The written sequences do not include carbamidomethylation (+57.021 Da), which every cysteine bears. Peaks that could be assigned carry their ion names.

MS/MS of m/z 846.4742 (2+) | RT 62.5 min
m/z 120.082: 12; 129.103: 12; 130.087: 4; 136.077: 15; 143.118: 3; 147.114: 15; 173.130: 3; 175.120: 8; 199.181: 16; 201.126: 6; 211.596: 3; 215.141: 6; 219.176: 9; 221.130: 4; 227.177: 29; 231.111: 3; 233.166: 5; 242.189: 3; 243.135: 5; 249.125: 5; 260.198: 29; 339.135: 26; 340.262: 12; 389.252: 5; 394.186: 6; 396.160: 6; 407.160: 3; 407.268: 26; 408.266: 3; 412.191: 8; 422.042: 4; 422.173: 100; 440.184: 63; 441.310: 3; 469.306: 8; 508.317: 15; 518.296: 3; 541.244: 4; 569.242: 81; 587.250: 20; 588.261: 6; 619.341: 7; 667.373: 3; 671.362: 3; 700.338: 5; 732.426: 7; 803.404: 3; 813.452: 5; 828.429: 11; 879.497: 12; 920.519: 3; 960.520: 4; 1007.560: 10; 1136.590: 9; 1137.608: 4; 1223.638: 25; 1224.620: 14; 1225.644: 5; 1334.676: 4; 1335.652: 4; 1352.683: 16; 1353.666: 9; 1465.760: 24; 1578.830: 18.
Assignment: unidentified
Observed mass: 1690.934 Da

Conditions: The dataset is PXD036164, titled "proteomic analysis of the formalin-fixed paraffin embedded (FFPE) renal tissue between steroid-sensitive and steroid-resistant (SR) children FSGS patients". Sampled organism(s): Homo sapiens. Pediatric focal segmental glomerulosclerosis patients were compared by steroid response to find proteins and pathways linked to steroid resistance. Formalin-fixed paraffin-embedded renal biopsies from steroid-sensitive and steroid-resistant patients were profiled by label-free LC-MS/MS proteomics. FFPE sections deparaffinized (xylene, ethanol series), lysed/reduced/alkylated at 99°C, trypsin digested, C18 desalted; EASY-nLC 1200 C18 75 min gradient on Q Exactive HF-X, DDA, HCD. Sample details: material: kidney biopsy, formalin-fixed paraffin-embedded; clinical group: focal segmental glomerulosclerosis (children). Proteolysis: trypsin. Tandem mass spectra were obtained by HCD.